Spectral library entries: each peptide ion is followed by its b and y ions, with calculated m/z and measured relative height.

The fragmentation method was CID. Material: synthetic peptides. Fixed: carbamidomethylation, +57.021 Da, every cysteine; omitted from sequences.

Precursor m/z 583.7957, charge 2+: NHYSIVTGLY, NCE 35
182.081 = 7.3 "y1"
252.109 = 0.4 "b2"
295.165 = 3.3 "y2"
308.148 = 0.1 "b5²⁺"
352.187 = 4.0 "y3"
357.682 = 0.1 "b6²⁺"
408.206 = 0.5 "b7²⁺"
415.172 = 0.8 "b3"
436.717 = 13.2 "b8²⁺"
453.234 = 16.8 "y4"
493.259 = 100.0 "b9²⁺"
502.204 = 0.9 "b4"
526.774 = 0.2 "y9²⁺"
552.303 = 6.0 "y5"
615.289 = 4.1 "b5"
665.387 = 0.5 "y6"
714.357 = 21.1 "b6"
752.419 = 0.1 "y7"
815.405 = 9.7 "b7"
872.426 = 32.5 "b8"
915.482 = 0.4 "y8"
985.510 = 26.9 "b9"
1052.541 = 0.1 "y9"

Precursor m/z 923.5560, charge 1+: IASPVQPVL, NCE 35
272.160 = 0.1 "b3"
328.223 = 4.6 "y3"
369.213 = 0.5 "b4"
456.282 = 14.1 "y4"
468.282 = 5.4 "b5"
555.350 = 0.5 "y5"
596.340 = 100.0 "b6"
652.403 = 77.5 "y6"
693.393 = 4.8 "b7"
739.435 = 60.7 "y7"
792.461 = 55.8 "b8"
810.472 = 1.9 "y8"

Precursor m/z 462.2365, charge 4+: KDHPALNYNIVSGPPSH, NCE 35
156.077 = 3.6 "y1"
160.085 = 0.1 "b4³⁺"
183.764 = 0.1 "b5³⁺"
191.098 = 0.1 "b3²⁺"
219.111 = 5.1 "y4²⁺"
221.459 = 0.3 "b6³⁺"
243.109 = 0.5 "y2"
244.129 = 0.3 "b2"
247.622 = 1.5 "y5²⁺"
259.473 = 0.2 "b7³⁺"
275.143 = 0.6 "b5²⁺"
291.138 = 10.4 "y6²⁺"
331.685 = 2.7 "b6²⁺"
340.162 = 1.1 "y3"
340.672 = 14.6 "y7²⁺"
351.842 = 6.8 "b9³⁺"
381.188 = 1.3 "b3"
388.706 = 1.8 "b7²⁺"
389.537 = 31.1 "b10³⁺"
397.214 = 1.2 "y8²⁺"
422.559 = 100.0 "b11³⁺"
437.214 = 15.0 "y4"
451.570 = 27.9 "b12³⁺"
470.577 = 7.0 "b13³⁺"
494.236 = 13.5 "y5"
527.259 = 26.6 "b9²⁺"
535.279 = 0.7 "b15³⁺"
549.278 = 0.7 "b5"
564.290 = 1.1 "b16³⁺"
573.281 = 1.7 "y16³⁺"
581.268 = 78.2 "y6"
583.801 = 90.4 "b10²⁺"
592.788 = 1.0 "y11²⁺"
633.336 = 27.2 "b11²⁺"
649.330 = 0.4 "y12²⁺"
662.362 = 2.0 "b6"
676.852 = 3.2 "b12²⁺"
680.336 = 13.4 "y7"
705.362 = 2.2 "b13²⁺"
733.375 = 0.1 "y14²⁺"
753.889 = 0.2 "b14²⁺"
776.405 = 0.3 "b7"
793.420 = 0.3 "y8"
802.415 = 0.1 "b15²⁺"
907.463 = 0.1 "y9"
939.468 = 0.1 "b8"
1053.511 = 0.1 "b9"
1070.526 = 0.1 "y10"
1166.595 = 0.1 "b10"

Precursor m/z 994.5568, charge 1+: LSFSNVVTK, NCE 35
347.229 = 25.0 "y3"
348.192 = 4.2 "b3"
435.224 = 6.6 "b4"
446.297 = 29.1 "y4"
549.267 = 18.9 "b5"
560.340 = 26.9 "y5"
647.372 = 41.9 "y6"
648.335 = 100.0 "b6"
747.404 = 69.7 "b7"
794.441 = 62.2 "y7"
848.451 = 34.8 "b8"
881.473 = 17.6 "y8"

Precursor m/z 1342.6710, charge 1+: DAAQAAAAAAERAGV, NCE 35
402.246 = 2.0 "y4"
457.204 = 0.2 "b5"
528.241 = 0.3 "b6"
531.289 = 0.2 "y5"
599.278 = 0.9 "b7"
602.326 = 0.6 "y6"
670.315 = 2.0 "b8"
673.363 = 1.2 "y7"
741.353 = 1.8 "b9"
744.400 = 1.2 "y8"
812.390 = 0.7 "b10"
815.437 = 1.8 "y9"
886.474 = 1.9 "y10"
941.432 = 0.6 "b11"
957.511 = 2.6 "y11"
1085.570 = 1.6 "y12"
1097.533 = 8.7 "b12"
1156.607 = 2.9 "y13"
1168.571 = 1.5 "b13"
1225.592 = 2.7 "b14"
1227.644 = 100.0 "y14"

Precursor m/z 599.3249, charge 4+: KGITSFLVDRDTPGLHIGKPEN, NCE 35
186.124 = 0.5 "b2"
244.129 = 0.8 "y4²⁺"
244.147 = 0.8 "b5²⁺"
262.103 = 0.4 "y2"
265.477 = 0.1 "y7³⁺"
299.208 = 1.9 "b3"
329.182 = 0.9 "y6²⁺"
354.529 = 0.2 "y10³⁺"
359.156 = 19.8 "y3"
373.217 = 0.7 "b10³⁺"
374.224 = 0.2 "b7²⁺"
388.212 = 0.5 "y11³⁺"
397.711 = 29.2 "y7²⁺"
400.255 = 0.9 "b4"
426.554 = 0.5 "y12³⁺"
454.253 = 1.9 "y8²⁺"
477.593 = 0.3 "b13³⁺"
478.588 = 17.3 "y13³⁺"
481.271 = 0.1 "b9²⁺"
482.764 = 2.4 "y9²⁺"
487.251 = 3.1 "y4"
487.287 = 3.1 "b5"
496.600 = 0.5 "b14³⁺"
516.930 = 1.1 "y14³⁺"
531.291 = 9.7 "y10²⁺"
534.295 = 1.7 "b15³⁺"
544.273 = 55.4 "y5"
549.953 = 2.9 "y15³⁺"
559.322 = 2.8 "b10²⁺"
579.981 = 79.7 "b16³⁺"
581.814 = 22.7 "y11²⁺"
587.648 = 3.7 "y16³⁺"
616.835 = 21.1 "b11²⁺"
617.676 = 22.5 "b17³⁺"
634.356 = 2.6 "b6"
636.671 = 11.8 "y17³⁺"
636.683 = 11.8 "b18³⁺"
639.328 = 2.6 "y12²⁺"
657.357 = 46.1 "y6"
665.681 = 4.8 "y18³⁺"
667.359 = 4.5 "b12²⁺"
679.381 = 10.2 "b19³⁺"
699.364 = 39.2 "y19³⁺"
717.378 = 9.5 "y13²⁺"
737.059 = 26.9 "y20³⁺"
744.396 = 23.9 "b14²⁺"
747.440 = 3.5 "b7"
774.892 = 2.1 "y14²⁺"
794.416 = 10.8 "y7"
800.938 = 100.0 "b15²⁺"
824.426 = 5.4 "y15²⁺"
846.508 = 1.0 "b8"
869.468 = 16.3 "b16²⁺"
880.968 = 5.3 "y16²⁺"
907.500 = 0.5 "y8"
926.010 = 1.3 "b17²⁺"
954.502 = 10.0 "y17²⁺"
954.521 = 10.0 "b18²⁺"
961.535 = 4.3 "b9"
964.521 = 1.6 "y9"
998.018 = 6.2 "y18²⁺"
1018.568 = 0.4 "b19²⁺"
1048.542 = 7.8 "y19²⁺"
1061.574 = 1.4 "y10"
1117.636 = 0.1 "b10"
1131.616 = 0.1 "b21²⁺"
1133.595 = 0.1 "y21²⁺"
1162.621 = 0.5 "y11"
1232.663 = 0.3 "b11"
1277.648 = 0.1 "y12"
1333.711 = 0.3 "b12"
1430.764 = 0.1 "b13"
1433.750 = 0.1 "y13"
1487.785 = 0.1 "b14"
1600.869 = 0.1 "b15"

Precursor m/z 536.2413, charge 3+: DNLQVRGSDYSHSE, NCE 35
230.077 = 21.8 "b2"
230.095 = 21.8 "y4²⁺"
235.092 = 2.0 "y2"
311.627 = 2.1 "y5²⁺"
343.161 = 15.8 "b3"
363.698 = 4.8 "b6²⁺"
369.140 = 2.3 "y6²⁺"
372.151 = 1.0 "y3"
392.209 = 1.5 "b7²⁺"
412.656 = 1.2 "y7²⁺"
435.725 = 9.8 "b8²⁺"
441.167 = 2.6 "y8²⁺"
459.183 = 12.3 "y4"
471.220 = 11.7 "b4"
493.239 = 8.7 "b9²⁺"
519.218 = 60.6 "y9²⁺"
568.752 = 88.1 "y10²⁺"
570.288 = 13.8 "b5"
574.770 = 3.5 "b10²⁺"
618.286 = 1.0 "b11²⁺"
622.247 = 10.5 "y5"
632.781 = 65.4 "y11²⁺"
686.816 = 2.0 "b12²⁺"
689.323 = 100.0 "y12²⁺"
726.389 = 1.0 "b6"
730.332 = 9.0 "b13²⁺"
737.274 = 10.3 "y6"
746.345 = 1.8 "y13²⁺"
783.411 = 1.0 "b7"
824.306 = 1.8 "y7"
870.443 = 0.9 "b8"
881.327 = 6.9 "y8"
985.470 = 0.5 "b9"
1037.428 = 0.1 "y9"

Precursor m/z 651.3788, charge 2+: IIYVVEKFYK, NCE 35
227.175 = 13.7 "b2"
310.176 = 5.4 "y2"
357.695 = 0.4 "y5²⁺"
390.239 = 22.0 "b3"
407.229 = 2.2 "y6²⁺"
456.763 = 1.0 "y7²⁺"
457.245 = 14.0 "y3"
489.307 = 12.1 "b4"
496.794 = 0.2 "b8²⁺"
538.295 = 100.0 "y8²⁺"
578.326 = 0.3 "b9²⁺"
585.340 = 19.7 "y4"
588.376 = 4.6 "b5"
594.837 = 12.5 "y9²⁺"
714.382 = 21.7 "y5"
717.418 = 8.4 "b6"
813.451 = 55.9 "y6"
845.513 = 2.9 "b7"
912.519 = 33.6 "y7"
992.582 = 11.3 "b8"
1075.582 = 80.5 "y8"
1155.645 = 10.8 "b9"
1188.666 = 2.1 "y9"

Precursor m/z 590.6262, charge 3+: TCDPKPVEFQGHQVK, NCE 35
246.181 = 1.1 "y2"
256.153 = 1.1 "y4²⁺"
262.086 = 8.3 "b2"
284.664 = 1.2 "y5²⁺"
348.693 = 1.5 "y6²⁺"
350.160 = 0.2 "b6²⁺"
374.240 = 1.6 "y3"
377.113 = 16.1 "b3"
399.694 = 1.5 "b7²⁺"
422.227 = 14.7 "y7²⁺"
474.165 = 0.7 "b4"
486.749 = 1.3 "y8²⁺"
511.299 = 3.3 "y4"
536.283 = 0.6 "y9²⁺"
537.750 = 3.6 "b9²⁺"
568.320 = 19.6 "y5"
584.809 = 14.4 "y10²⁺"
601.779 = 1.0 "b10²⁺"
602.260 = 1.3 "b5"
630.290 = 1.1 "b11²⁺"
648.857 = 2.2 "y11²⁺"
696.379 = 7.4 "y6"
697.383 = 100.0 "y12²⁺"
698.819 = 20.4 "b12²⁺"
699.313 = 3.6 "b6"
754.896 = 25.2 "y13²⁺"
762.849 = 4.9 "b13²⁺"
798.381 = 3.2 "b7"
834.912 = 4.3 "y14²⁺"
843.447 = 5.5 "y7"
927.424 = 8.1 "b8"
972.490 = 1.6 "y8"
1071.558 = 0.6 "y9"
1074.492 = 1.8 "b9"
1168.611 = 4.2 "y10"
1202.551 = 0.4 "b10"
1259.573 = 0.2 "b11"

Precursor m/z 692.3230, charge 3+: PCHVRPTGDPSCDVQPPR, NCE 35
249.145 = 0.6 "y4²⁺"
258.091 = 8.3 "b2"
272.172 = 1.7 "y2"
298.679 = 1.5 "y5²⁺"
325.663 = 1.5 "b5²⁺"
356.193 = 0.9 "y6²⁺"
369.224 = 18.6 "y3"
374.190 = 2.1 "b6²⁺"
395.150 = 4.4 "b3"
424.713 = 1.8 "b7²⁺"
436.208 = 1.5 "y7²⁺"
453.224 = 3.3 "b8²⁺"
479.724 = 2.5 "y8²⁺"
494.218 = 4.3 "b4"
497.283 = 13.4 "y4"
510.738 = 70.5 "b9²⁺"
528.251 = 24.3 "y9²⁺"
559.264 = 6.3 "b10²⁺"
585.764 = 4.3 "y10²⁺"
596.352 = 16.1 "y5"
602.780 = 4.0 "b11²⁺"
614.275 = 4.4 "y11²⁺"
650.319 = 17.2 "b5"
664.799 = 15.8 "y12²⁺"
682.795 = 100.0 "b12²⁺"
711.378 = 11.3 "y6"
713.325 = 7.3 "y13²⁺"
740.309 = 22.6 "b13²⁺"
747.372 = 4.2 "b6"
789.843 = 17.3 "b14²⁺"
791.376 = 18.4 "y14²⁺"
840.910 = 11.9 "y15²⁺"
848.420 = 2.1 "b7"
853.872 = 30.2 "b15²⁺"
871.409 = 12.1 "y7"
902.399 = 3.6 "b16²⁺"
905.441 = 6.8 "b8"
909.439 = 74.6 "y16²⁺"
950.925 = 4.1 "b17²⁺"
958.441 = 5.8 "y8"
989.455 = 8.6 "y17²⁺"
1020.468 = 24.6 "b9"
1055.494 = 53.7 "y9"
1117.521 = 0.7 "b10"
1170.521 = 0.5 "y10"
1204.553 = 1.1 "b11"
1227.542 = 1.1 "y11"
1425.643 = 0.2 "y13"
1706.737 = 0.1 "b15"

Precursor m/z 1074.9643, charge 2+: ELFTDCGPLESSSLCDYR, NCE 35
338.182 = 13.5 "y2"
390.202 = 1.1 "b3"
453.209 = 7.2 "y3"
491.250 = 1.4 "b4"
606.277 = 4.1 "b5"
613.240 = 28.4 "y4"
615.277 = 0.4 "y10²⁺"
663.803 = 0.8 "y11²⁺"
692.314 = 0.7 "y12²⁺"
726.324 = 13.9 "y5"
766.308 = 5.9 "b6"
772.329 = 6.5 "y13²⁺"
813.356 = 25.0 "y6"
823.329 = 6.4 "b7"
829.843 = 5.9 "y14²⁺"
880.367 = 26.1 "y15²⁺"
900.388 = 28.7 "y7"
920.382 = 4.0 "b8"
987.420 = 100.0 "y8"
1033.466 = 11.2 "b9"
1116.463 = 33.2 "y9"
1162.509 = 22.9 "b10"
1229.547 = 17.5 "y10"
1249.541 = 8.2 "b11"
1326.599 = 33.6 "y11"
1336.573 = 3.8 "b12"
1383.621 = 42.8 "y12"
1423.605 = 3.9 "b13"
1536.689 = 8.6 "b14"
1543.652 = 26.9 "y13"
1658.678 = 13.3 "y14"
1696.719 = 4.4 "b15"
1759.726 = 7.6 "y15"
1811.746 = 9.3 "b16"
1906.795 = 0.7 "y16"
1974.810 = 5.2 "b17"

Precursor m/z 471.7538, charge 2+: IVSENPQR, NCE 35
175.119 = 4.2 "y1"
213.160 = 23.5 "b2"
300.192 = 3.1 "b3"
303.178 = 1.6 "y2"
322.162 = 0.9 "y5²⁺"
365.678 = 4.6 "y6²⁺"
400.230 = 13.3 "y3"
415.212 = 3.3 "y7²⁺"
429.234 = 9.6 "b4"
514.273 = 9.6 "y4"
543.277 = 5.7 "b5"
640.330 = 1.4 "b6"
643.316 = 6.5 "y5"
730.348 = 100.0 "y6"
768.389 = 3.7 "b7"
829.416 = 2.6 "y7"

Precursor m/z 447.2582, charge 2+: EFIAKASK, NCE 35
147.113 = 14.4 "y1"
217.142 = 12.6 "y4²⁺"
234.145 = 10.1 "y2"
277.118 = 36.3 "b2"
295.171 = 2.2 "b5²⁺"
305.182 = 35.7 "y3"
309.203 = 18.6 "y6²⁺"
374.205 = 8.0 "b7²⁺"
382.737 = 69.5 "y7²⁺"
390.202 = 52.4 "b3"
433.277 = 50.6 "y4"
461.239 = 7.6 "b4"
504.314 = 92.6 "y5"
589.334 = 5.5 "b5"
617.398 = 100.0 "y6"
660.372 = 12.1 "b6"
747.404 = 25.7 "b7"
764.466 = 31.1 "y7"

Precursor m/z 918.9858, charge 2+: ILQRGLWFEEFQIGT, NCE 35
290.171 = 0.5 "y3"
355.234 = 0.8 "b3"
418.230 = 1.8 "y4"
511.335 = 3.5 "b4"
565.298 = 2.4 "y5"
568.357 = 0.7 "b5"
636.840 = 8.8 "b10²⁺"
681.441 = 18.7 "b6"
694.341 = 2.1 "y6"
710.375 = 11.5 "b11²⁺"
774.404 = 44.1 "b12²⁺"
805.902 = 3.7 "y13²⁺"
823.383 = 9.5 "y7"
830.946 = 100.0 "b13²⁺"
859.457 = 39.4 "b14²⁺"
862.444 = 2.6 "y14²⁺"
867.520 = 27.7 "b7"
970.452 = 9.0 "y8"
1014.588 = 18.3 "b8"
1143.631 = 14.4 "b9"
1156.531 = 6.4 "y9"
1269.615 = 0.3 "y10"
1272.674 = 13.1 "b10"
1326.636 = 1.3 "y11"
1419.742 = 15.1 "b11"
1482.738 = 0.1 "y12"
1547.801 = 12.7 "b12"
1610.796 = 0.9 "y13"
1660.885 = 1.2 "b13"